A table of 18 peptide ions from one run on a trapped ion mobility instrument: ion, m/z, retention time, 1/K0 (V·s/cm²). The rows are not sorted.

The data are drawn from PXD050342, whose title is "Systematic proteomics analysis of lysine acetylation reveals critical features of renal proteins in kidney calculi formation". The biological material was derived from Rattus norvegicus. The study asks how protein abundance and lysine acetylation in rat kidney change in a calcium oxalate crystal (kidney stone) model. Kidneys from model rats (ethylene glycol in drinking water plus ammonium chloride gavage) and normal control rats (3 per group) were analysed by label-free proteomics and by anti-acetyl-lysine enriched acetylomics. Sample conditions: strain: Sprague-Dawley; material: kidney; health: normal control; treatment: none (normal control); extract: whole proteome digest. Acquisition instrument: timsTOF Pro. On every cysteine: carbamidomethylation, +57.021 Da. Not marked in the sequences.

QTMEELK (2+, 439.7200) RT 12.9 min; 1/K0 = 0.830
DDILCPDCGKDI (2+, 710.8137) RT 43.7 min; 1/K0 = 0.998
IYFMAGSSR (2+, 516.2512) RT 36.6 min; 1/K0 = 0.886
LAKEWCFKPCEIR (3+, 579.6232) RT 38.4 min; 1/K0 = 0.883
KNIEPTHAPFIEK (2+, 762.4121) RT 23.0 min; 1/K0 = 1.044
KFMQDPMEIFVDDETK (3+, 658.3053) RT 71.2 min; 1/K0 = 0.893
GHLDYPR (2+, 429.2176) RT 10.5 min; 1/K0 = 0.834
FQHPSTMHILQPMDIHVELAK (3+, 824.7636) RT 58.8 min; 1/K0 = 1.062
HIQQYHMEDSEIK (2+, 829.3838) RT 15.4 min; 1/K0 = 1.101
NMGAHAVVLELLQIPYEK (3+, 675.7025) RT 79.5 min; 1/K0 = 0.887
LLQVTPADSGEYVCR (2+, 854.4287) RT 44.6 min; 1/K0 = 1.099
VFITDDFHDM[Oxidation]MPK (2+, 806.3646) RT 50.5 min; 1/K0 = 1.105
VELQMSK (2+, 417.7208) RT 17.9 min; 1/K0 = 0.780
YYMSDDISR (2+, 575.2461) RT 25.9 min; 1/K0 = 0.920
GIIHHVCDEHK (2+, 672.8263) RT 6.7 min; 1/K0 = 0.975
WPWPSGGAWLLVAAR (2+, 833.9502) RT 82.6 min; 1/K0 = 1.088
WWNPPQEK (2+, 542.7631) RT 35.1 min; 1/K0 = 0.876
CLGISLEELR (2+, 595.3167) RT 62.5 min; 1/K0 = 0.949